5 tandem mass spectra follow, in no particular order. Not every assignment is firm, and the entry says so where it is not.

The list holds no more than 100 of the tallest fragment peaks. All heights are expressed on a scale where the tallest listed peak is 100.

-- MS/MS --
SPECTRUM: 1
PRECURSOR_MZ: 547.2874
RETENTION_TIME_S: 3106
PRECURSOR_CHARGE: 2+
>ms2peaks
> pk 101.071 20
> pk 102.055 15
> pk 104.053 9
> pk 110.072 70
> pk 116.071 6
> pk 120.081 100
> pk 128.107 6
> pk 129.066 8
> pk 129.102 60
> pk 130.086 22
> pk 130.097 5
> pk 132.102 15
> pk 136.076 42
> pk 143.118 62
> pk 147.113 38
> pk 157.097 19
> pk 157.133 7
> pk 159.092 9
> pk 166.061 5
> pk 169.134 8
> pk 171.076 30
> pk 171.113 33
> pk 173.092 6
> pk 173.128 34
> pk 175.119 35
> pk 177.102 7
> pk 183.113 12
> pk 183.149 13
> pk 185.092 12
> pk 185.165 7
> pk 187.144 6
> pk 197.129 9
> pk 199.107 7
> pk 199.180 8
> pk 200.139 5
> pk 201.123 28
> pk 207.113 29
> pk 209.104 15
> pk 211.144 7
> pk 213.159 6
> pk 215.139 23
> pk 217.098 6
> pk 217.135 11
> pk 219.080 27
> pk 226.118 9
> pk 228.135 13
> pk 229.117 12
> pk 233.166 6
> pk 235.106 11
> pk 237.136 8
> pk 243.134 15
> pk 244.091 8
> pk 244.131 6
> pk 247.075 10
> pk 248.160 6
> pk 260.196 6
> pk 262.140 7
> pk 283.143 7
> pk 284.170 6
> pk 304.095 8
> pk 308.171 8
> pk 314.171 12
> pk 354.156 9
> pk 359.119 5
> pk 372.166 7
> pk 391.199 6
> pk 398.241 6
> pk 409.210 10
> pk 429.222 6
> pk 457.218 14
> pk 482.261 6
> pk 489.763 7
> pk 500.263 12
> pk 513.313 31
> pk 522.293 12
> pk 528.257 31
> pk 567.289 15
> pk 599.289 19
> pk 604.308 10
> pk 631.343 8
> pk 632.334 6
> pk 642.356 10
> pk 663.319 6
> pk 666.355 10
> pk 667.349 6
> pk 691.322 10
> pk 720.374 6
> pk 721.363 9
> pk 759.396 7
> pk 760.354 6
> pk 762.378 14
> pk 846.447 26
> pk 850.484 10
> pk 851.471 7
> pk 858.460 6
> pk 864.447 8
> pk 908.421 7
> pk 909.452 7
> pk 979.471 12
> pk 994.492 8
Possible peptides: {"VAGYVHAYTL": "80%"}
Identified fragments: 110.072 -> immonium H, 132.102 -> y1+, 136.076 -> immonium Y, 143.118 -> a2+, 171.113 -> b2+, 200.139 -> a3+, 215.139 -> y2-H2O+, 228.135 -> b3+, 308.171 -> VHA internal, 314.171 -> b6++, 372.166 -> HAY internal, 391.199 -> b4+, 457.218 -> GYVH internal, 604.308 -> y5+, 994.492 -> y9+

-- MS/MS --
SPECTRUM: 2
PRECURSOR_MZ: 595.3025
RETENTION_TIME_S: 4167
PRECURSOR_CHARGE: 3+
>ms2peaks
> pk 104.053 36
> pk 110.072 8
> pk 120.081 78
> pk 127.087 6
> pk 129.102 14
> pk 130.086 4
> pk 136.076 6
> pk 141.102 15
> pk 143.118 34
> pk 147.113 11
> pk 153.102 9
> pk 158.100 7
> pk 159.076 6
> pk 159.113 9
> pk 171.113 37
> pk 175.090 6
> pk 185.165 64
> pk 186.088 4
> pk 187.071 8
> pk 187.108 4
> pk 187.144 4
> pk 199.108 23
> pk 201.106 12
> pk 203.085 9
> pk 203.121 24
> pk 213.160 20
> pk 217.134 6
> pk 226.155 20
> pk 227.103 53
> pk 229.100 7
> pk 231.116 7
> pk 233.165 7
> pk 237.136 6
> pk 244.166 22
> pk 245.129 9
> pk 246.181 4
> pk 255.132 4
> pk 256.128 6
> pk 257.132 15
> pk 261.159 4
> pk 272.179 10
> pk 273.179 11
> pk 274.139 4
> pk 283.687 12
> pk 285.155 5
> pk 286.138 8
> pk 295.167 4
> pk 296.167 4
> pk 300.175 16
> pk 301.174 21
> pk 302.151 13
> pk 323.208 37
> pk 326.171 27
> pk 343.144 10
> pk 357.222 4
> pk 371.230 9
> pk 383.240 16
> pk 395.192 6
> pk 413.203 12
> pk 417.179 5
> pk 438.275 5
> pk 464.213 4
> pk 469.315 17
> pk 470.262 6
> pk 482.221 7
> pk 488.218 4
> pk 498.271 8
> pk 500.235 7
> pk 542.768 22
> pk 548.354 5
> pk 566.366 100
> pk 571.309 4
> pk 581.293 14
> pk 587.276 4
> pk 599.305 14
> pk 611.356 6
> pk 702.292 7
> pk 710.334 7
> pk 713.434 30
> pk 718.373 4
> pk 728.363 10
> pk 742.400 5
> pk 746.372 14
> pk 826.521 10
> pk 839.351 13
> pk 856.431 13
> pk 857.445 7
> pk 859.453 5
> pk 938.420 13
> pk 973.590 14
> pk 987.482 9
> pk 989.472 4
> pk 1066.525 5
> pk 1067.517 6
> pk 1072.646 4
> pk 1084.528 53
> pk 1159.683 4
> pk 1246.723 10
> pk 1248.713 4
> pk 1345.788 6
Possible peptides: {"VAMVN[+0.9840]AIPMNMLDHVK": "95%"}
PTMs: deamidation on N5
Chemical formula: C77H130N20O22S3
Matched intensity: 27%
Cleavages seen: 12 of 15
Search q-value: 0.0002
Taxon: Drosophila melanogaster
Identified fragments: 104.053 -> immonium M, 110.072 -> immonium H, 129.102 -> y1-H2O+, 130.086 -> y1-NH3+, 143.118 -> a2+, 147.113 -> y1+, 153.102 -> b2-H2O+, 171.113 -> b2+, 246.181 -> y2+, 286.138 -> VN[+0.9840]A internal, 302.151 -> b3+, 343.144 -> PMN internal, 383.240 -> y3+, 417.179 -> AMVN[+0.9840] internal, 498.271 -> y4+, 542.768 -> y9++, 587.276 -> b6+, 599.305 -> y10++, 611.356 -> y5+, 702.292 -> PMNMLD internal, 742.400 -> y6+, 856.431 -> y7+, 987.482 -> y8+, 1066.525 -> y9-H2O+, 1067.517 -> y9-NH3+, 1084.528 -> y9+

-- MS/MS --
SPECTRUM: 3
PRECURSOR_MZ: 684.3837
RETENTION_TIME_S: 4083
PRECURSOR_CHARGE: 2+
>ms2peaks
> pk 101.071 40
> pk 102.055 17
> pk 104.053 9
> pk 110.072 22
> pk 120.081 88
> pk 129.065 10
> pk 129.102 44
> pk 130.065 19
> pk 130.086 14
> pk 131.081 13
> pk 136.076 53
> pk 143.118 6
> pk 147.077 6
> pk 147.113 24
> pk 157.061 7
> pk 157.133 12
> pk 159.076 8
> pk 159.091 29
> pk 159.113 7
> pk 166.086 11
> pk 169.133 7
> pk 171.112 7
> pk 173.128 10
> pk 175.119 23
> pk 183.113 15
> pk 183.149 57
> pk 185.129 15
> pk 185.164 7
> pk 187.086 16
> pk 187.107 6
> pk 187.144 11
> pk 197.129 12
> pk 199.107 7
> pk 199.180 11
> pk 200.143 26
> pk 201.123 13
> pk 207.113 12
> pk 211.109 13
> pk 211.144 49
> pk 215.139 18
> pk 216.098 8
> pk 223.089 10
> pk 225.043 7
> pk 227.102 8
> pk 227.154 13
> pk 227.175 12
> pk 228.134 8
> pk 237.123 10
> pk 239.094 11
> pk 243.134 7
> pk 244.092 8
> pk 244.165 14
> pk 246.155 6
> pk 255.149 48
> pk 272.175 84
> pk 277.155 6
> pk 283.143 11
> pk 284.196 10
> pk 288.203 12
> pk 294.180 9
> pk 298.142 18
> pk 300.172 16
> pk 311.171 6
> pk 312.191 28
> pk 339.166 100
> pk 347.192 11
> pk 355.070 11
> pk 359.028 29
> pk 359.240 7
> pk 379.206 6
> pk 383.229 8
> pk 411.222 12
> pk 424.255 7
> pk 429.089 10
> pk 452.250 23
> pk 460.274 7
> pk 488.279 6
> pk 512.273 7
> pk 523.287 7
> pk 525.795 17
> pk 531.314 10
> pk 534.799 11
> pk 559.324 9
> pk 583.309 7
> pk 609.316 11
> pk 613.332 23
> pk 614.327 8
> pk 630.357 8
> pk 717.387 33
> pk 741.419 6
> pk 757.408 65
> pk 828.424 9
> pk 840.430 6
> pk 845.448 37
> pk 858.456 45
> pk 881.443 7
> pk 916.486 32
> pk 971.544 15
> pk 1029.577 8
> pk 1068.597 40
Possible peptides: {"WLPLTPEAIAEK": "99%"}
PTMs: none
Chemical formula: C65H102N14O18
Matched intensity: 28%
Cleavages seen: 8 of 11
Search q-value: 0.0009
Taxon: Drosophila melanogaster
Identified fragments: 102.055 -> immonium E, 129.102 -> y1-H2O+, 130.086 -> y1-NH3+, 147.113 -> y1+, 159.091 -> immonium W, 272.175 -> a2+, 294.180 -> PLT-H2O internal, 300.172 -> b2+, 312.191 -> PLT internal, 347.192 -> y3+, 379.206 -> y7++, 411.222 -> PEAI internal, 460.274 -> y4+, 525.795 -> y10-H2O++, 531.314 -> y5+, 534.799 -> y10++, 757.408 -> y7+, 858.456 -> y8+, 971.544 -> y9+, 1068.597 -> y10+

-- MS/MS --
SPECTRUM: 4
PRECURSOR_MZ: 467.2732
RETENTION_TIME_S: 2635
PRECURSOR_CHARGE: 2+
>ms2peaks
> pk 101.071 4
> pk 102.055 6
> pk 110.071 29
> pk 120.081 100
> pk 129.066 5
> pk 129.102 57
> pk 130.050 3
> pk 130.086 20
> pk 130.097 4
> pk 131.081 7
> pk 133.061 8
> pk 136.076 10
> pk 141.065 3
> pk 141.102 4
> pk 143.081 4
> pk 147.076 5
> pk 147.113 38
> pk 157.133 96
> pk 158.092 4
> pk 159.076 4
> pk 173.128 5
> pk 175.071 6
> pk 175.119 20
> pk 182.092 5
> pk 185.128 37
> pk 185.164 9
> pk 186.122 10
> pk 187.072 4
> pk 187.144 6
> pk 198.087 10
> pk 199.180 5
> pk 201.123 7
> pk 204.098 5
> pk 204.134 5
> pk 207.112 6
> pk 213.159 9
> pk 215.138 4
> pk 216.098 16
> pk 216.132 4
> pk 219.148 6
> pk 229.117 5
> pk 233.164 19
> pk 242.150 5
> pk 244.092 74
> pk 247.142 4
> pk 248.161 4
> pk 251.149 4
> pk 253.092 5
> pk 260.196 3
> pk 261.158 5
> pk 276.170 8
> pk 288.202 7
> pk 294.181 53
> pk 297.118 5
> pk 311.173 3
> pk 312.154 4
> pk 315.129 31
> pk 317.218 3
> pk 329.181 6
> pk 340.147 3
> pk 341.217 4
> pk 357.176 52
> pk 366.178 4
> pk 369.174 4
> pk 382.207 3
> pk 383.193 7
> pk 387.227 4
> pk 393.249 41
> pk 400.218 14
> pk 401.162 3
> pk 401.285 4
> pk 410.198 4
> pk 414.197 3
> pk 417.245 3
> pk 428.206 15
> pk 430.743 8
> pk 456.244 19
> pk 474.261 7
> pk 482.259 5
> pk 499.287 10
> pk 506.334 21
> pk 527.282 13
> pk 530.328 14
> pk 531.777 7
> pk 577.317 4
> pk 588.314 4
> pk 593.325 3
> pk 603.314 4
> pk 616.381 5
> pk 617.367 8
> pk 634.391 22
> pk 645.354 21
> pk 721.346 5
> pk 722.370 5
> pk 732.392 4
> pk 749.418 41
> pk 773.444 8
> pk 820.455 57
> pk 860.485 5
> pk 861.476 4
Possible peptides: {"IAN[+0.9840]QIVFK": "99%"}
PTMs: deamidation on N3
Chemical formula: C44H72N10O12
Matched intensity: 65%
Cleavages seen: 7 of 7
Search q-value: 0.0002
Taxon: Drosophila melanogaster
Identified fragments: 101.071 -> immonium Q, 120.081 -> immonium F, 129.102 -> y1-H2O+, 130.086 -> y1-NH3+, 147.113 -> y1+, 157.133 -> a2+, 159.076 -> AN[+0.9840]-CO internal, 185.128 -> b2+, 185.164 -> IV-CO internal, 187.072 -> AN[+0.9840] internal, 213.159 -> IV internal, 216.098 -> N[+0.9840]Q-CO internal, 219.148 -> VF-CO internal, 242.150 -> QI internal, 244.092 -> N[+0.9840]Q internal, 247.142 -> VF internal, 276.170 -> y2-H2O+, 294.181 -> y2+, 315.129 -> AN[+0.9840]Q internal, 341.217 -> QIV internal, 357.176 -> N[+0.9840]QI internal, 393.249 -> y3+, 410.198 -> b4-H2O+, 456.244 -> N[+0.9840]QIV internal, 506.334 -> y4+, 617.367 -> y5-NH3+, 634.391 -> y5+, 732.392 -> y6-NH3+, 749.418 -> y6+, 820.455 -> y7+

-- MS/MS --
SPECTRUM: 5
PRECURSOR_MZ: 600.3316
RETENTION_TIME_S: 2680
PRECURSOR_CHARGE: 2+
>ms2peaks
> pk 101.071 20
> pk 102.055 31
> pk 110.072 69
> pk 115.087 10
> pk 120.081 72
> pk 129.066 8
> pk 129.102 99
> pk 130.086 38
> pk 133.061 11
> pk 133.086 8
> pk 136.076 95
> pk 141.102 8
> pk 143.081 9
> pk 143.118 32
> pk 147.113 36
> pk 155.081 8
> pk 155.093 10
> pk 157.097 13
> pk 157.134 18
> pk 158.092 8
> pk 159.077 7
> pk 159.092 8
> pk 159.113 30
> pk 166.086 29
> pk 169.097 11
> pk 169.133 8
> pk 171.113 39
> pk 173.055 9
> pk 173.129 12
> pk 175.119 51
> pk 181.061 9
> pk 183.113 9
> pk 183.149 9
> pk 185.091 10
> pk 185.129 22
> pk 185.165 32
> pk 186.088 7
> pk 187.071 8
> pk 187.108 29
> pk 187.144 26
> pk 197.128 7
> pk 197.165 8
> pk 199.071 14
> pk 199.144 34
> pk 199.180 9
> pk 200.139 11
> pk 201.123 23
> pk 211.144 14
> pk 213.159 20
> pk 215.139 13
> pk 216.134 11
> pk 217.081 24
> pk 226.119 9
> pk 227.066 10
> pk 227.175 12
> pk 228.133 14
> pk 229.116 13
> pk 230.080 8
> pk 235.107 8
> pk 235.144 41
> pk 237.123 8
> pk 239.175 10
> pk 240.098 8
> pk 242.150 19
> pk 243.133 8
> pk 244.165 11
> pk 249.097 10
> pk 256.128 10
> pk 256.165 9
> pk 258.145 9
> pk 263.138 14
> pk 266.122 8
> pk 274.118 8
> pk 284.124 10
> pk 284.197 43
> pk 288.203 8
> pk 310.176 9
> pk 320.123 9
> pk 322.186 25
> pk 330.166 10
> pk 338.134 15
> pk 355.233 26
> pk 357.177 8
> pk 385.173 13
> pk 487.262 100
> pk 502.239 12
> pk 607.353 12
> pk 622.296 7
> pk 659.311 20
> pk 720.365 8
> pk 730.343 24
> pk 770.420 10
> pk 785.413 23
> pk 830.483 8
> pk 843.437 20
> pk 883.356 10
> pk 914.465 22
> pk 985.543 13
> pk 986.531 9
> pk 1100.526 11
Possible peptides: {"AVLALAGDPSGAR selected as M+2": "90%"}
PTMs: none
Chemical formula: C51H88N16O17
Matched intensity: 22%
Cleavages seen: 7 of 12
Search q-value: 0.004
Taxon: Drosophila melanogaster
Identified fragments: 143.118 -> a2+, 158.092 -> y1-NH3+, 171.113 -> b2+, 175.119 -> y1+, 242.150 -> LAG internal, 256.165 -> ALA internal, 284.197 -> b3+, 355.233 -> b4+, 357.177 -> LAGD internal, 487.262 -> y5+, 659.311 -> y7+, 730.343 -> y8+, 843.437 -> y9+, 914.465 -> y10+

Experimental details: Source species: Drosophila melanogaster. Enzyme: trypsin. Instrument used: Q Exactive. Fragmentation used: HCD.